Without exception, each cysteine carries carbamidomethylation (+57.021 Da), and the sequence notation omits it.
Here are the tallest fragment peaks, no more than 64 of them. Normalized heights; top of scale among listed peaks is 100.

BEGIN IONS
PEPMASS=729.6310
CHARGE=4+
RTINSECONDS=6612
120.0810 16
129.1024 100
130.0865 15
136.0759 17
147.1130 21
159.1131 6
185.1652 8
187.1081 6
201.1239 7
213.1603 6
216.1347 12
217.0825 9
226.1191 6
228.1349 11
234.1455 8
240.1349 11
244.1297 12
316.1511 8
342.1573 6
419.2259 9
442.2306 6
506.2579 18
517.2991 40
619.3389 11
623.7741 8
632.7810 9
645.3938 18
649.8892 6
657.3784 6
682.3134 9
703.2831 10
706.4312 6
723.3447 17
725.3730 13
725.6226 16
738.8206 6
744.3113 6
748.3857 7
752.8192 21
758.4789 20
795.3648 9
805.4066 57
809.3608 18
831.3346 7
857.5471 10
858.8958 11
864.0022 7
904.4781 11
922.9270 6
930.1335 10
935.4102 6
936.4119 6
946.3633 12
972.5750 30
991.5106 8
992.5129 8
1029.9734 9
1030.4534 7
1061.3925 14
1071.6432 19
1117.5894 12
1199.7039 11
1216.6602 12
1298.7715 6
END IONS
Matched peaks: y1-H2O 129.1024, y1-NH3 130.0865, y1 147.1130, SV-CO internal 159.1131, VI-CO internal 185.1652, SV internal 187.1081, VI internal 213.1603, KS internal 216.1347, SE internal 217.0825, VQ internal 228.1349, b2-H2O 240.1349, DK internal 244.1297, SEV internal 316.1511, VQVD internal 442.2306, y5 517.2991, y6 645.3938, y12++ 649.8892, y18+++ 657.3784, b12++ 703.2831, y13++ 706.4312, precursor-NH3++++ 725.3730, precursor-NH3++++ isotope 725.6226, b13-NH3++ 744.3113, b13++ 752.8192, y7 758.4789, b14++ 809.3608, b7 831.3346, y8 857.5471, b15++ 858.8958, y16++ 864.0022, b16++ 922.9270, b8 946.3633, y9 972.5750, b18++ 1029.9734, b9 1061.3925, y10 1071.6432, y11 1199.7039, y12 1298.7715
Possible sequences:
* KEAEEEDDDKSEVIVQVDVLKPSSVK: 98%
Modifications: none | Mass error: +9.9 ppm | Bond coverage: 15 of 25 | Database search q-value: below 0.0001 | Precursor neutral mass: 2914.495 Da | Order not fixed by the main ion series: K1-D7, S11-E12, P22-V25

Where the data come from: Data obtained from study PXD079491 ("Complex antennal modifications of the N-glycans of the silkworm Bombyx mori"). The sample material stems from Bombyx mori. Recorded for this sample: extract: HILIC glycopeptide enrichment, trypsin in-solution digest. Protease for the digest: trypsin. Acquisition details: instrument Q Exactive HF, fragmentation HCD.